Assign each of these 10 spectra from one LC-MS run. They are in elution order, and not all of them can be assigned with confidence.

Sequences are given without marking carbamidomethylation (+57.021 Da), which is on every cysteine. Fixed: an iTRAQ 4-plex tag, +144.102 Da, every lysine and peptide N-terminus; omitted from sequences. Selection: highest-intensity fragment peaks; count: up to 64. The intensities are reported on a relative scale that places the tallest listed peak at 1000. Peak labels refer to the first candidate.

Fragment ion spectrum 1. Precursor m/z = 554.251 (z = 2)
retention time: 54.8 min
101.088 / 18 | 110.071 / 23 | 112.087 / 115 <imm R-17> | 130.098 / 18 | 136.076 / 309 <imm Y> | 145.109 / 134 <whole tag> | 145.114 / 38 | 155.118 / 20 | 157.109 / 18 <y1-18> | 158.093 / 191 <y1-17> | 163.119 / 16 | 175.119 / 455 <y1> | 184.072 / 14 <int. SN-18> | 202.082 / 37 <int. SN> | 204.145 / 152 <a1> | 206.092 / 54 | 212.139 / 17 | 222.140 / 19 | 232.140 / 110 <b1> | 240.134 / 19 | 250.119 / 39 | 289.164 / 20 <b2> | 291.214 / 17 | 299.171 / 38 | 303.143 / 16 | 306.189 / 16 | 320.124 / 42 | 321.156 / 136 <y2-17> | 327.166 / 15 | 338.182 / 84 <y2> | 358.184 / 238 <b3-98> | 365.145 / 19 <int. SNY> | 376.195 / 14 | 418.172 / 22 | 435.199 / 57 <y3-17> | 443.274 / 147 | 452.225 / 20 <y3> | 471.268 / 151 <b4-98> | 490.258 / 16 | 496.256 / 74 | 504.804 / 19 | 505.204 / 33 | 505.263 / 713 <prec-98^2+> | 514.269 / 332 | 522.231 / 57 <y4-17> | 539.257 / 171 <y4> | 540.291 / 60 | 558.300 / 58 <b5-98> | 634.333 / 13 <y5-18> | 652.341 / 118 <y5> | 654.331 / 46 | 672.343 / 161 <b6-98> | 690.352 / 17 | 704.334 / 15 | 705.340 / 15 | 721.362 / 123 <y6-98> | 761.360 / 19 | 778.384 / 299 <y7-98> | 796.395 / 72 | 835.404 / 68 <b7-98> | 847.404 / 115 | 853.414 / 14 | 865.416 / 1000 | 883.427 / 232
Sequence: SGS[Phospho]ISNYR (very high, 99%)
From protein: 5'-AMP-activated protein kinase catalytic subunit alpha-1 (Prkaa1, Q5EG47) | Measured neutral mass: 1106.487 Da | Residues whose order the peaks leave open: none

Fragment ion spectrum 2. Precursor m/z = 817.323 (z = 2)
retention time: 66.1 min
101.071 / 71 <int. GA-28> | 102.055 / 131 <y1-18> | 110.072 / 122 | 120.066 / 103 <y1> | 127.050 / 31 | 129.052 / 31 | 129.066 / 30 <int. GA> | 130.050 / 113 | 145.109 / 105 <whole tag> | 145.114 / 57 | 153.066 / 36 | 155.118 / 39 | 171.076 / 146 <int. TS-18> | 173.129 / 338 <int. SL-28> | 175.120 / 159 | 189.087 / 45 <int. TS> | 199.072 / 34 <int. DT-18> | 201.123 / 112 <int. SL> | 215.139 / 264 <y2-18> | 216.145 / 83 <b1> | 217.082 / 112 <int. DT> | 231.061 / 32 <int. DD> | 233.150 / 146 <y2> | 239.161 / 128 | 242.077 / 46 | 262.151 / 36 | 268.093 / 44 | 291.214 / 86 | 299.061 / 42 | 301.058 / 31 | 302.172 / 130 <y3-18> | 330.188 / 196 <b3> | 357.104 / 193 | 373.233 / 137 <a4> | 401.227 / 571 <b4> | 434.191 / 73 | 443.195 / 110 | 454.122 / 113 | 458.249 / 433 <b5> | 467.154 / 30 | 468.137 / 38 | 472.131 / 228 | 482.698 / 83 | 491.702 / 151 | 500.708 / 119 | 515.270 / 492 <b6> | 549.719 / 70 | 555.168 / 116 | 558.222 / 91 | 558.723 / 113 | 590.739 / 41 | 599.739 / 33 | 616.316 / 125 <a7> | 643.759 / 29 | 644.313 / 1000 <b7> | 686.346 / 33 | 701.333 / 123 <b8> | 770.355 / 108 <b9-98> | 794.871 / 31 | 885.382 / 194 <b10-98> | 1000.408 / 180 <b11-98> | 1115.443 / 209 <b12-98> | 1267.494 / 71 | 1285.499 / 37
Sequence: AGGAGGEGS[Phospho]DDDTSLT (very high, 99%)
From protein: START domain-containing protein 10 (Stard10, Q9JMD3) | Measured neutral mass: 1632.631 Da | Residues whose order the peaks leave open: S9-S14

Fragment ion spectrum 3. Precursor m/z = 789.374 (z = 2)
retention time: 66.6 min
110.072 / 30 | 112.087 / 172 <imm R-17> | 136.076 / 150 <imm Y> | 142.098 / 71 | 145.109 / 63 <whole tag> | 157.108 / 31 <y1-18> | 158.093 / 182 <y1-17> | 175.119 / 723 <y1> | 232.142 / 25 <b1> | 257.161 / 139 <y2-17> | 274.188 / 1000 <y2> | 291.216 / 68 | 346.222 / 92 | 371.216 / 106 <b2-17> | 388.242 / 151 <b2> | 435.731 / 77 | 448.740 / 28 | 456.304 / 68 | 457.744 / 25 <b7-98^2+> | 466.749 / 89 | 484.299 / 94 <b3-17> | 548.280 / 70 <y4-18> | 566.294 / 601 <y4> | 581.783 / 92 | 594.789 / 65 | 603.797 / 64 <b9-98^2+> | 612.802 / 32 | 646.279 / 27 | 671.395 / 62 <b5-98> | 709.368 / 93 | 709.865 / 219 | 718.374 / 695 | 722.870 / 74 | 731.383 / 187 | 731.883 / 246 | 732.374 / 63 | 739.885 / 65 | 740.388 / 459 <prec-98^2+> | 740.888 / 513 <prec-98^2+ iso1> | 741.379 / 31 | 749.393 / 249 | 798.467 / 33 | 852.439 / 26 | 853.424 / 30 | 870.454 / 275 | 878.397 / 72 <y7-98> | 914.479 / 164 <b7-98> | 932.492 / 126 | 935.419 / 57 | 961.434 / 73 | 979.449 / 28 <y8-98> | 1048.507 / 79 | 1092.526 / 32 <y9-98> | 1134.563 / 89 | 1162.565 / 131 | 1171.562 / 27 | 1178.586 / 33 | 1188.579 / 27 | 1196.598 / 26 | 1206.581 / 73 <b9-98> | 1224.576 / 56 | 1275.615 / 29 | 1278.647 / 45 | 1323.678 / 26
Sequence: SRLTS[Phospho]QDYEVR (high, 95%); SRLT[Phospho]SQDYEVR (very low, 5%)
Positional isomers that this scan does not fully resolve.
From protein: Chromodomain-helicase-DNA-binding protein 8 (Chd8, Q09XV5) | Measured neutral mass: 1576.733 Da | Residues whose order the peaks leave open: L3-D7, Y8-E9

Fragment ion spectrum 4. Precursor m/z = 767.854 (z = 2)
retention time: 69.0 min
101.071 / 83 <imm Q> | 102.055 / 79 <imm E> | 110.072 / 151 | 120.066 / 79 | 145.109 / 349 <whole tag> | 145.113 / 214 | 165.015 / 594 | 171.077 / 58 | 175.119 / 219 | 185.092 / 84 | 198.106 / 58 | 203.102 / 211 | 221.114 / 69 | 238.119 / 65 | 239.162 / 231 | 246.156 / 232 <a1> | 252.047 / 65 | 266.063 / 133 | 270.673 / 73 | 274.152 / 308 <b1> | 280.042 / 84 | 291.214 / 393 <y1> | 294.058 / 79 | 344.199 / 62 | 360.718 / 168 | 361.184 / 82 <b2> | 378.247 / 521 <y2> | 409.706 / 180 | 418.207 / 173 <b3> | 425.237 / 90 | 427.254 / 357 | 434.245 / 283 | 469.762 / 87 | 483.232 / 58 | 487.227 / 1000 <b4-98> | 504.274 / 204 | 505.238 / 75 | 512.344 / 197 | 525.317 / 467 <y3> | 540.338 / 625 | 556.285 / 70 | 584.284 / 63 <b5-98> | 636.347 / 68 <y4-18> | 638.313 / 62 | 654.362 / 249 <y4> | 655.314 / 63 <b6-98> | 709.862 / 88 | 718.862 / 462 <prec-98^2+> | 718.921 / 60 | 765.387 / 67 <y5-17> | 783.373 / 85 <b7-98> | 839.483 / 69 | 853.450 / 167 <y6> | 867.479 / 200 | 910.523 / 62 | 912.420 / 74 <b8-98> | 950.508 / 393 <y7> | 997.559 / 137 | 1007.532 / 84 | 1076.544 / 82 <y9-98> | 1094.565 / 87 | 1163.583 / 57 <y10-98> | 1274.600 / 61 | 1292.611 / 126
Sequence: ESGS[Phospho]PAQEFSK (very high, 99%)
From protein: Protein PRRC2B (Prrc2b, Q7TPM1) | Measured neutral mass: 1533.693 Da | Residues whose order the peaks leave open: A6-Q7

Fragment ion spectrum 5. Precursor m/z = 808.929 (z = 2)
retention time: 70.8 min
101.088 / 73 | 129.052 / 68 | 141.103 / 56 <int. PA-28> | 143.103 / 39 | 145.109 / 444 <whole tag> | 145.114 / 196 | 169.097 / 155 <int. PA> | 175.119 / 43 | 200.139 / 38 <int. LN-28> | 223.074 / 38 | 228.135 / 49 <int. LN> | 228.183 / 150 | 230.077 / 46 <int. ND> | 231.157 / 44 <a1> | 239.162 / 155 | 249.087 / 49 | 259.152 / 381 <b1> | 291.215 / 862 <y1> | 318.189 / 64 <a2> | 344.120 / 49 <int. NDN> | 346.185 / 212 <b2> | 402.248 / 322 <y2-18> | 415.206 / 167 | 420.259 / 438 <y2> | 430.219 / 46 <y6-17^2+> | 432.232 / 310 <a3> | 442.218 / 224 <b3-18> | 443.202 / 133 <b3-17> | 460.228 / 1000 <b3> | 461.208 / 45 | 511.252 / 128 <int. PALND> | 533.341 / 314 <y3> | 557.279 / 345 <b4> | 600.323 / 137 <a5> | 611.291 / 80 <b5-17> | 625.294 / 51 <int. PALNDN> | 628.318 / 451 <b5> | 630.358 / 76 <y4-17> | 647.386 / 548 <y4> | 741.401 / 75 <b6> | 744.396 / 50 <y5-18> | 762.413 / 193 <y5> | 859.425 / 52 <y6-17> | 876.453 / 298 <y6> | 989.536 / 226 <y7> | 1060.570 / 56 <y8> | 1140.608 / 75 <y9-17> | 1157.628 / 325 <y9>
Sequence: NSNPALNDNLEK (very high, 99%)
From protein: Chloride intracellular channel protein 1 (Clic1, Q9Z1Q5) | Measured neutral mass: 1615.843 Da | Residues whose order the peaks leave open: none

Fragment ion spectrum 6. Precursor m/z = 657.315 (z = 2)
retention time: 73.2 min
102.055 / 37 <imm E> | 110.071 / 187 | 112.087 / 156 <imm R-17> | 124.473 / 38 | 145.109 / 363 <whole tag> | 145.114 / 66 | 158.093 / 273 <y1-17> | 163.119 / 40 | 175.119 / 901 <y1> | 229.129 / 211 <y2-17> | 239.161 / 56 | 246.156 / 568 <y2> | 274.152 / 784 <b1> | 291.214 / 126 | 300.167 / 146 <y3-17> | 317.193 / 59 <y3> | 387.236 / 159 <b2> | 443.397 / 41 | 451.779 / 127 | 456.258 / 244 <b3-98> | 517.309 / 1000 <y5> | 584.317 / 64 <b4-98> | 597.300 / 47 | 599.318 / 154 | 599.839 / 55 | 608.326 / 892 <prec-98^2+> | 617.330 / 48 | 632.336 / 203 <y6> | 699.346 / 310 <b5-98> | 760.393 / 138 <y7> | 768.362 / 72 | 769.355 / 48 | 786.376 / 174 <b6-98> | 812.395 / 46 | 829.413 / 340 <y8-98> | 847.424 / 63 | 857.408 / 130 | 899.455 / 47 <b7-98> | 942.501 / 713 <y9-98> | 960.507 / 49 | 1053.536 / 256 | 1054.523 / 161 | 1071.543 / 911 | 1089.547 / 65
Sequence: EIS[Phospho]QDSLAAR (very high, 99%)
From protein: Tight junction protein 1 (Tjp1, P39447) | Measured neutral mass: 1312.615 Da | Residues whose order the peaks leave open: S6-L7

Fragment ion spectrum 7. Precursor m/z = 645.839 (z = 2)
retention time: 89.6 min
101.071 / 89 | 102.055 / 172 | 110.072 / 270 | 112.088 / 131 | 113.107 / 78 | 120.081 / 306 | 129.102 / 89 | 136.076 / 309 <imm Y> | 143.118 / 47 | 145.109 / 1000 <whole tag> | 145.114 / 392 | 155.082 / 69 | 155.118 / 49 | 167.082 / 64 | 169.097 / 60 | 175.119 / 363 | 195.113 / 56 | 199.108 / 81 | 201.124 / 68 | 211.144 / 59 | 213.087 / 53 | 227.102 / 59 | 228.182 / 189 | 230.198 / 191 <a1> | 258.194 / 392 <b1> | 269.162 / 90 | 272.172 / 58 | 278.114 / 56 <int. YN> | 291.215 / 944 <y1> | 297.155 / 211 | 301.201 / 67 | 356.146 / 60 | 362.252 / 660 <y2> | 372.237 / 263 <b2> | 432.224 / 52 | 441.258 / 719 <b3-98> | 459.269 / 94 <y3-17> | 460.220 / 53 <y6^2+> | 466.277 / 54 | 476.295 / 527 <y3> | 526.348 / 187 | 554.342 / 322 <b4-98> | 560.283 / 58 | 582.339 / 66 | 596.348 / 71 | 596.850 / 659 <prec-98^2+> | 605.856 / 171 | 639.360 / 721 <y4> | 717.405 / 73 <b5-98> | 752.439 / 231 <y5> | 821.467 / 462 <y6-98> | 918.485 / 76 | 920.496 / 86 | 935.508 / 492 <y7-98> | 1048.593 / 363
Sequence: INS[Phospho]IYNAK (very high, 99%)
From protein: DENN domain-containing protein 2B (Dennd2b, Q924W7) | Measured neutral mass: 1289.663 Da | Residues whose order the peaks leave open: none

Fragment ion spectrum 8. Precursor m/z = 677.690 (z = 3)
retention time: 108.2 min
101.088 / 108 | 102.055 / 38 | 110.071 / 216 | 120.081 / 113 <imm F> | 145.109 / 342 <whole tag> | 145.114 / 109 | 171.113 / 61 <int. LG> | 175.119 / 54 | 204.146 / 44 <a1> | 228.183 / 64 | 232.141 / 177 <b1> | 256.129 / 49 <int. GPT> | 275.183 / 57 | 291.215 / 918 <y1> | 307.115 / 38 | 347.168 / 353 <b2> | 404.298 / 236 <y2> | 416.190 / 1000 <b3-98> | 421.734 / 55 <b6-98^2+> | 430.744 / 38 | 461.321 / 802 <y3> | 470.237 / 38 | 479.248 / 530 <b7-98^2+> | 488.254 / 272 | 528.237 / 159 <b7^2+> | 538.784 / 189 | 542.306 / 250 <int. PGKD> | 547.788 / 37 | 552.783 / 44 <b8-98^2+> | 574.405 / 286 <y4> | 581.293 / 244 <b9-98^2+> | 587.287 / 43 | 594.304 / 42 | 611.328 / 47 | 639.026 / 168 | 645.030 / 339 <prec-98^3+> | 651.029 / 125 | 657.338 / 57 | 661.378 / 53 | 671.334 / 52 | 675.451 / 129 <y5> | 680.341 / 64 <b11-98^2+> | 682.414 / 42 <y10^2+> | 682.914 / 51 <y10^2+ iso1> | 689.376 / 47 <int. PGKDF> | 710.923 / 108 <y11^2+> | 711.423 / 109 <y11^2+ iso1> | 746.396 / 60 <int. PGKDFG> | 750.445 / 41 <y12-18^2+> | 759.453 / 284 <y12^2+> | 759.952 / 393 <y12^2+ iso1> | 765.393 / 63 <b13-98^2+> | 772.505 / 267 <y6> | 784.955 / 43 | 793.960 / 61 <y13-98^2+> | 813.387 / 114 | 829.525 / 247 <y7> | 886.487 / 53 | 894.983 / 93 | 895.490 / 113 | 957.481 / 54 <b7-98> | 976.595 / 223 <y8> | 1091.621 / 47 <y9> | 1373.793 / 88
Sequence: SDS[Phospho]PGKDFGPTLGLK (very high, 99%)
From protein: Partitioning defective 3 homolog B (Pard3b, Q9CSB4) | Measured neutral mass: 2030.048 Da | Residues whose order the peaks leave open: none

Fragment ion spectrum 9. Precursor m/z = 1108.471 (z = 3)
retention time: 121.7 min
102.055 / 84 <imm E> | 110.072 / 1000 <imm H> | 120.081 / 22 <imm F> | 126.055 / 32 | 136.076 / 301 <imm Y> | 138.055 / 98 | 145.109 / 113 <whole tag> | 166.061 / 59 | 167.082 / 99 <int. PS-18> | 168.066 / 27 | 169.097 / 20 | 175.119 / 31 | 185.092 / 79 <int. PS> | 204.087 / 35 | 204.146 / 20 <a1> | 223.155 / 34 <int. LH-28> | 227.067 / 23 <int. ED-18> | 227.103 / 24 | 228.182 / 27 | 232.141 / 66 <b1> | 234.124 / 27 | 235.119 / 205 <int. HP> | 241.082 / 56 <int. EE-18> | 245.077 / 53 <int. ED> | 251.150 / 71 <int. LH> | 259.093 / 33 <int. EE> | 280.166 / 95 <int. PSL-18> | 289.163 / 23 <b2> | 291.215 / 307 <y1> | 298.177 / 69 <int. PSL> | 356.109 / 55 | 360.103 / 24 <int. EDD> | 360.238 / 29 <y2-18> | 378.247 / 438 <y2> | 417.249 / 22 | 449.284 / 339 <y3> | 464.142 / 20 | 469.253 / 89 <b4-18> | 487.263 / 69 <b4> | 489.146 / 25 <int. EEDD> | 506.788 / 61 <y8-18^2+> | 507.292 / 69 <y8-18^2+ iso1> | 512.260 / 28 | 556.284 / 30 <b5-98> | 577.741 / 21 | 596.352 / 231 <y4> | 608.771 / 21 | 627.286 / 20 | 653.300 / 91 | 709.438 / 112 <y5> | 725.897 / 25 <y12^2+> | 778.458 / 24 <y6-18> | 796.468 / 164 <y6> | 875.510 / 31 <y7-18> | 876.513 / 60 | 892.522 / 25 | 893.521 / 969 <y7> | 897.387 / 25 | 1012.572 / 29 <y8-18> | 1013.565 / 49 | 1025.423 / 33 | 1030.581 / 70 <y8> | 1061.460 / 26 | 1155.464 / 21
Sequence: SGPTS[Phospho]DNEEEDDEEDGSYLHPSLFASK (low, 60%); SGPTSDNEEEDDEEDGS[Phospho]YLHPSLFASK (very low, 20%); SGPTSDNEEEDDEEDGSY[Phospho]LHPSLFASK (very low, 15%)
Positional isomers that this scan does not fully resolve.
From protein: Splicing factor, suppressor of white-apricot homolog (Sfswap, Q3USH5) | Measured neutral mass: 3322.391 Da

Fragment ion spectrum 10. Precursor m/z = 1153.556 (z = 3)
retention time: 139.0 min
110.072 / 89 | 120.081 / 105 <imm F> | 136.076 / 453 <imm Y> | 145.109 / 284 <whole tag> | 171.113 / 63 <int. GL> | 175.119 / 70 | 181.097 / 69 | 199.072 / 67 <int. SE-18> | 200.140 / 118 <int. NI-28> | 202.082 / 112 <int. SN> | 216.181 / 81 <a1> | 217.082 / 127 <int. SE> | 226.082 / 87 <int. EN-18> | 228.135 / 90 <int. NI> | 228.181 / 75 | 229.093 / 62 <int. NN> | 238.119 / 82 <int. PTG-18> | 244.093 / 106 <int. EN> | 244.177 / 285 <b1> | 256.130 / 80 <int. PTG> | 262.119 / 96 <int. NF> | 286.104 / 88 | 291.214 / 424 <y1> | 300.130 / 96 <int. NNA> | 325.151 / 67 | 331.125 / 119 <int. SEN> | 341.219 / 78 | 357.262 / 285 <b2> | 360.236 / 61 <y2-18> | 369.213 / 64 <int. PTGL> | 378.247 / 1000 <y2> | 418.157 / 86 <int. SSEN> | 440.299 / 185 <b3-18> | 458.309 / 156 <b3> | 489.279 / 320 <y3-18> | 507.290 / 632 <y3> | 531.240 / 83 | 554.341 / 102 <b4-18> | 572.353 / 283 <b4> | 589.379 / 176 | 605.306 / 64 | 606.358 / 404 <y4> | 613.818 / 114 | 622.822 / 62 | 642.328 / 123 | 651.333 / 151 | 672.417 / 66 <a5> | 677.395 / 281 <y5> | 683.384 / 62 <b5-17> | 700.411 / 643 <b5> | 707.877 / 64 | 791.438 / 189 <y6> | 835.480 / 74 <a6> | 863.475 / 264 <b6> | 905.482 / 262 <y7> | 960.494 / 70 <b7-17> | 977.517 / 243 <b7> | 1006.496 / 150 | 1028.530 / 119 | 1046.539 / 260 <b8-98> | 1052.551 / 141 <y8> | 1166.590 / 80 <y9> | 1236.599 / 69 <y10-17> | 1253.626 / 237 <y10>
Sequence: VITNQYNS[Phospho]PTGLYSSENISNFNNAVESK (very high, 98%)
From protein: PDZ and LIM domain protein 1 (Pdlim1, O70400) | Measured neutral mass: 3457.646 Da | Residues whose order the peaks leave open: S8-I18

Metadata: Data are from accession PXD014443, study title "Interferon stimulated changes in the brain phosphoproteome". Organism: Mus musculus. Recorded for this sample: material: primary astrocytes; extract: singly phosphorylated peptides; fraction: 2. Digestion: trypsin. Analysis was carried out on Q Exactive.